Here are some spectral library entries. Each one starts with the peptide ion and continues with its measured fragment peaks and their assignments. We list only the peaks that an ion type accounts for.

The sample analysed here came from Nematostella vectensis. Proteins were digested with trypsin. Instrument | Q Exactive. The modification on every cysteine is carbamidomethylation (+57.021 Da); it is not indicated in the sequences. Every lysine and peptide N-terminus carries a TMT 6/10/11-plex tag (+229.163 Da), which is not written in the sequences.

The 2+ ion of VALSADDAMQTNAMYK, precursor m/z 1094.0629
136.08	6	Y immonium
230.17	100	whole tag
301.24	25	a1
329.24	42	b1
372.28	5	a2
376.27	46	y1
400.27	46	b2
485.36	6	a3
513.36	28	b3
539.34	27	y2
600.39	17	b4
670.38	22	y3
671.43	7	b5
741.41	13	y4
786.45	19	b6
855.46	13	y5
956.51	13	y6
972.52	18	b8
1103.56	11	b9
1215.60	7	y8
1231.62	9	b10
1286.64	15	y9
1401.67	9	y10
1446.70	6	b12
1516.68	5	y11
1517.75	6	b13
1648.78	4	b14
1674.76	8	y13
1787.84	4	y14
1858.88	5	y15
Probability correct: 99%